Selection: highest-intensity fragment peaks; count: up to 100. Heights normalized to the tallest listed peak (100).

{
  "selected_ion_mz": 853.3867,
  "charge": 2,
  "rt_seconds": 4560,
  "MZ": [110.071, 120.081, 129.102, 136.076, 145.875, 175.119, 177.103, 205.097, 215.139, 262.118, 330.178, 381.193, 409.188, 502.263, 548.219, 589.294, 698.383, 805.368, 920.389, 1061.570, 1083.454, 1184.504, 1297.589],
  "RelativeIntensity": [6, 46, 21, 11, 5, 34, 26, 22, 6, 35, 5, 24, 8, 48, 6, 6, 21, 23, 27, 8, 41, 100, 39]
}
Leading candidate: GFGFITYDSEEAVDR
Conf.: very strong
PTMs: none; Elemental formula: C76H108N18O27; Calculated mass: 1704.7631 Da; Precursor mass error: -2.5 ppm; Intensity explained: 79%; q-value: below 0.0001; Protein match: RRM domain-containing protein (LOC101261462, A0A3Q7IB06); Residues: 149-163; Taxon: Solanum lycopersicum; Measured neutral mass: 1704.759 Da; Order not shown by the fragments: G1-F2, S9-E10, E11-D14
Peak labels: y1+ = 175.119; y5+ = 589.294; y7+ = 805.368; y8+ = 920.389; y9+ = 1083.454; y10+ = 1184.504; y11+ = 1297.589; b2+ = 205.097; b3+ = 262.118; b4+ = 409.188; a2+ = 177.103; a4+ = 381.193; int IT = 215.139; F immonium = 120.081; Y immonium = 136.076

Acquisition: Sample from Solanum lycopersicum. The sample: strain: Micro-Tom; material: stamens from 10 mm floral buds. Proteins were subjected to digestion with trypsin. The instrument used was Q Exactive.